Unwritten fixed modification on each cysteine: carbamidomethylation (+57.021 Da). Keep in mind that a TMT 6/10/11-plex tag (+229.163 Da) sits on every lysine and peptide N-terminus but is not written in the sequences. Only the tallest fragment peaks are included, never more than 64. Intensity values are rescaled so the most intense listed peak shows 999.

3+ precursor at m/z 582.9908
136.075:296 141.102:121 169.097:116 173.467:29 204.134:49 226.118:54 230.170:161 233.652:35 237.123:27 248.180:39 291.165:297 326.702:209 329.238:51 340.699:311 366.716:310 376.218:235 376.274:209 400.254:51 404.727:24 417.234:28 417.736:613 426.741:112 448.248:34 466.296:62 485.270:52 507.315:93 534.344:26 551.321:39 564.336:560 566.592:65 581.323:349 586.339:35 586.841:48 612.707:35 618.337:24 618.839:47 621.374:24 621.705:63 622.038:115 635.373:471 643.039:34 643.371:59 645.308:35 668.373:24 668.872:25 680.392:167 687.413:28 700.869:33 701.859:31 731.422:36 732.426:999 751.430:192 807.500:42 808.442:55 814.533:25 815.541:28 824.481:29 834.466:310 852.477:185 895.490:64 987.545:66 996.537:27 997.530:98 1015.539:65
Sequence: VHDVATYPAGMK
Confidence: near certain
Monoisotopic mass: 1745.9540 Da
Error: -2.0 ppm
Bond coverage: 11 of 11
Order not shown by the fragments: none
Peak labels:
ion	m/z
immonium Y	136.08
internal-PA-28	141.10
internal-PA	169.10
internal-PAG	226.12
intact tag	230.17
b(2)^2+	233.65
b(3)^2+	291.17
b(1)	329.24
b(4)^2+	340.70
y(5)^2+	366.72
b(5)^2+	376.22
y(1)	376.27
b(6)-18^2+	417.74
b(6)^2+	426.74
y(6)^2+	448.25
b(2)	466.30
y(2)	507.32
y(3)	564.34
b(3)	581.32
y(4)	635.37
b(4)	680.39
y(5)	732.43
b(5)	751.43
a(6)	824.48
b(6)-18	834.47
b(6)	852.48
y(6)	895.49
a(7)	987.55
y(7)	996.54
b(7)-18	997.53
b(7)	1015.54

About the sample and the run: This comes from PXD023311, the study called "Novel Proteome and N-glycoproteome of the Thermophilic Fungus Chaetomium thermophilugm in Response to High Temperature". Species sampled: Thermochaetoides thermophila. Sample details: strain: CGMCC 3.17990; material: mycelium; medium: CCM medium; time: 3 days growth; temperature: 30, 50 and 55 °C mixed in one TMT set; fraction: 9. Peptides were produced with trypsin as the protease. Instrument: Q Exactive Plus; fragmentation: HCD.